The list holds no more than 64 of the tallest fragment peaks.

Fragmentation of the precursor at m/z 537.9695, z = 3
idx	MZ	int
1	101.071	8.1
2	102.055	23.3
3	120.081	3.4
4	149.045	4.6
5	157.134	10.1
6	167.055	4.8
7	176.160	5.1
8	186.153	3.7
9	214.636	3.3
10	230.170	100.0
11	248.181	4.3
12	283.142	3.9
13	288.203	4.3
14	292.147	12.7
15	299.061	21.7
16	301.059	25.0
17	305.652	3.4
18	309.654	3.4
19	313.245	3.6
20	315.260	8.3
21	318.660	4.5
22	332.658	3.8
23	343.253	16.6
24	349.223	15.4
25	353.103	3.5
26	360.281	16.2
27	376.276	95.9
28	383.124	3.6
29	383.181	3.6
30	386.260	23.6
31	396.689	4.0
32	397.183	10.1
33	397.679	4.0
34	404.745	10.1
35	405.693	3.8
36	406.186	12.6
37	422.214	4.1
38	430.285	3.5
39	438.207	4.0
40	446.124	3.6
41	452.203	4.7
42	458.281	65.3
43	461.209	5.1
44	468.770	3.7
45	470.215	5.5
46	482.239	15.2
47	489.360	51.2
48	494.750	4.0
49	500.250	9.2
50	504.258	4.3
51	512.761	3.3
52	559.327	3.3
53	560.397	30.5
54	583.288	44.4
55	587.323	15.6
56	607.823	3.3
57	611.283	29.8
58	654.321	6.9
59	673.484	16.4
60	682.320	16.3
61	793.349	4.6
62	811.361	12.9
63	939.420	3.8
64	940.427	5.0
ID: (tmt)-LDEAEQLALK(tmt) with an aluminium ion in place of three protons (+23.958 Da); the site is not settled [low, 45%]; alternatively (tmt)-LDEAEQIALK(tmt) with an aluminium ion in place of three protons (+23.958 Da); the site is not settled [low, 45%]
I/L variants: identical fragment masses.
Precursor neutral mass: 1610.887 Da
Assignments under the best match:
Imm-Q: 101.071
Imm-E: 102.055
tag ion: 230.170
a1: 315.260
b1: 343.253
y1: 376.276
a2: 430.285
b2: 458.281
y2: 489.360
y3: 560.397
a3: 583.288
b3: 611.283
a4: 654.321
y4: 673.484
b4: 682.320
b5-H2O: 793.349
b5: 811.361
b6: 939.420

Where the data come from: The biological material was derived from Mus musculus. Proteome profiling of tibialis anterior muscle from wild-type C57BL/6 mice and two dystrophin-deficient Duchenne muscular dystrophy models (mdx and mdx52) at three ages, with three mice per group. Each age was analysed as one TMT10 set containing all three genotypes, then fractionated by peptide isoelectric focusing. Recorded for this sample: strain: C57BL/6 background; material: tibialis anterior muscle; health: mixed: healthy and Duchenne muscular dystrophy models; multiplexed genotypes: wild type, mdx, mdx52 (3 mice each); fraction: IEF fraction 03. The peptides result from digestion with trypsin. Instrument: Q Exactive; fragmentation: HCD.